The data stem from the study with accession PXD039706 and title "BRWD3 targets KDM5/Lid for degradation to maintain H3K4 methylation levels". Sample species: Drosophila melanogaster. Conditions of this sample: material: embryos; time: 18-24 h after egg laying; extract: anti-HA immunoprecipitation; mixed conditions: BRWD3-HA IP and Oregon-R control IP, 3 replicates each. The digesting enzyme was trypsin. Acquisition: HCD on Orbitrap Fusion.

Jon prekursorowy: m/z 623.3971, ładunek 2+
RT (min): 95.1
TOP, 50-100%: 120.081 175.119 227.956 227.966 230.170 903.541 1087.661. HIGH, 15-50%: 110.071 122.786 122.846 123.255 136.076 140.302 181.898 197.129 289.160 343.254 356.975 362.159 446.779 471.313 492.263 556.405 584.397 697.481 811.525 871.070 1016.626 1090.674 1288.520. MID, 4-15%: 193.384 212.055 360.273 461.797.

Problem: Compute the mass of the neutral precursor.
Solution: Mass (neutral) 1244.780 Da, computed as (m/z − 1.00728) × 2.

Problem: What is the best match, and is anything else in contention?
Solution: [+229.1629]-IAGLLNFIR
Est. probability: 0.99

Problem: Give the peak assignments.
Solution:
120.081 imm. F
175.119 y(1)
230.170 whole tag
343.254 b(1)
471.313 b(3)
556.405 a(4)
584.397 b(4)
697.481 b(5)
811.525 b(6)
903.541 y(8)

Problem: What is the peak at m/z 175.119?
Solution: Identity of m/z 175.119: y(1) - the last residue (R), charge 1+.

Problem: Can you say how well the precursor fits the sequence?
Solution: Theory gives m/z 623.3977; the error is then -0.9 ppm.